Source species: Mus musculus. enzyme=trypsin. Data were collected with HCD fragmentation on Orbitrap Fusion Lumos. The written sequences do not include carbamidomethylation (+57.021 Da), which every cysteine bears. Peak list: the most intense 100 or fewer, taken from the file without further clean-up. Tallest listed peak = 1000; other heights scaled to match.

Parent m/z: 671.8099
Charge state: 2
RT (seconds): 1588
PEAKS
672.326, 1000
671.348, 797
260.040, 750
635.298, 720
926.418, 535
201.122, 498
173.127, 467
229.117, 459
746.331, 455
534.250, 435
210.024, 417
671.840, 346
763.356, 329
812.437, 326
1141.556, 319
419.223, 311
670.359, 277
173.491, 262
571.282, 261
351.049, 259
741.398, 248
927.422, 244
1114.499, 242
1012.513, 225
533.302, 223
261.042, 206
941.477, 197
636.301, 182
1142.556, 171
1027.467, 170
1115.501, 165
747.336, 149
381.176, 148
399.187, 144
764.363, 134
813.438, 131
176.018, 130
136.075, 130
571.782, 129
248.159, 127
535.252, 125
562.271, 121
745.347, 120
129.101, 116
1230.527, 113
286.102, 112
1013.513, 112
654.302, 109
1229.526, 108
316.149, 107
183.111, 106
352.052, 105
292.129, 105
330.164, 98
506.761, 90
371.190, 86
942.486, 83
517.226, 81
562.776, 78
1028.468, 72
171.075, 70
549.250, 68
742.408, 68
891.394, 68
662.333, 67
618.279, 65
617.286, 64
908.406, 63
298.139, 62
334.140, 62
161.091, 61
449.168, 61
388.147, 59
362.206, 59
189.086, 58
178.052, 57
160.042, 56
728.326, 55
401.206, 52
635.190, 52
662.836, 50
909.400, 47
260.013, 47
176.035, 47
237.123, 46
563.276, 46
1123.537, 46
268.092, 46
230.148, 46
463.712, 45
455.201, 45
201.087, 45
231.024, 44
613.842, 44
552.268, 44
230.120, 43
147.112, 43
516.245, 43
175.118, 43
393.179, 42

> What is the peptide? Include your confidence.
LDSTYQTN(deam)GNTK - 99%

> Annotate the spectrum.
y1+ 147.112; y2+ 248.159; y3+ 362.206; y4+ 419.223; y5+ 534.250; y6+ 635.298; y7+ 763.356; y8+ 926.418; y8++ 463.712; y9+ 1027.467; y10+ 1114.499; y11+ 1229.526; b2+ 229.117; b3+ 316.149; y1-H2O+ 129.101; y2-H2O+ 230.148; y5-NH3+ 517.226; y6-H2O+ 617.286; y7-H2O+ 745.347; y7-NH3+ 746.331; y8-H2O+ 908.406; y8-NH3++ 455.201; b3-H2O+ 298.139; b4-H2O+ 399.187; a2+ 201.122; internal ST-CO 161.091; internal ST-H2O 171.075; internal ST 189.086; internal YQ 292.129; internal TN(deam)GN 388.147; internal TYQ 393.179; immonium Y 136.075; b2+ M+1 230.120; y5+ M+1 535.252; y6+ M+1 636.301; y7-NH3+ M+1 747.336; y7+ M+1 764.363; y8+ M+1 927.422; y9+ M+1 1028.468; y10+ M+1 1115.501; y11+ M+1 1230.527

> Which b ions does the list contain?
b2 and b3.

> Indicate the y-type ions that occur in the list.
y1, y2, y3, y4, y5, y6, y7, y8, y9, y10 and y11.